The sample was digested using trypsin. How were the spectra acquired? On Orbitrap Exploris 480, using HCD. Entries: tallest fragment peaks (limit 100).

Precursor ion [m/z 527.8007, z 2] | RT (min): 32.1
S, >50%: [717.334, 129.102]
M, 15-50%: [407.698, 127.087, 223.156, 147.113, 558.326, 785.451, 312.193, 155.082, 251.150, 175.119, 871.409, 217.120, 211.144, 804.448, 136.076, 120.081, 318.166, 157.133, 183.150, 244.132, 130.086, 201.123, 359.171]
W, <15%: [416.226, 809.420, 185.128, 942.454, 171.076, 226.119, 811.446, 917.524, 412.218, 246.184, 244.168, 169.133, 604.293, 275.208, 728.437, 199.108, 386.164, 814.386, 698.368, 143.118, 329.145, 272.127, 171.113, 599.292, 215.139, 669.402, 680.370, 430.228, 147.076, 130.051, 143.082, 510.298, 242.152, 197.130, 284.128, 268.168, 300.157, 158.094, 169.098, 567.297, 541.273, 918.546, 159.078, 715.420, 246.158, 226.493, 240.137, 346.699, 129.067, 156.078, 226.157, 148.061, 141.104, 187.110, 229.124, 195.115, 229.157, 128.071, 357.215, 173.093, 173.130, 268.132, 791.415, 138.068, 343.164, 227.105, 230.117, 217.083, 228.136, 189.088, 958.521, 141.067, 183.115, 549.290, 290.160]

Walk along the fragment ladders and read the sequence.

In neutral form, the 2+ precursor at m/z 527.8007 has a mass of 1053.587 Da.

y ions read from the C-terminal end; the starting point is water plus a proton (19.018):
y1 147.113: +128.095 = K
y2 246.184: +99.071 = V
y ion 804.448: +558.264 = an unassigned stretch
y ion 917.524: +113.076 = L/I
Subtract the last y ion from the whole peptide (MH+): 137.07 = H

b ladder as read from the N-terminus, with a proton (1.007) as the base:
b2 251.150: +250.143 = a gap consistent with H + L/I
b ion 567.297: +316.147 = a gap consistent with C(+57.02) + R
b ion 680.370: +113.073 = L/I
b ion 809.420: +129.050 = E
How far from the last b ion to MH+ minus water? 227.16 = a gap consistent with K + V

Combined: HL[316.147 Da]LEVK. These steps give only the mass of each gap. Any L could be I.

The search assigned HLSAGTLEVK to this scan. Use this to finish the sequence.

The gap of 316.147 is SAGT, calculated 316.138.
Peptide mass: 1053.582 Da (calculated).

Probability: 99%
Fragment matches: y1-H2O (129.102) | y1-NH3 (130.086) | y1 (147.113) | a2 (223.156) | y2-NH3 (229.157) | y2 (246.184) | b2 (251.150) | y3-H2O (357.215) | b6 (567.297) | b7 (680.370) | b8-H2O (791.415) | y8 (804.448) | b8 (809.420) | y9 (917.524)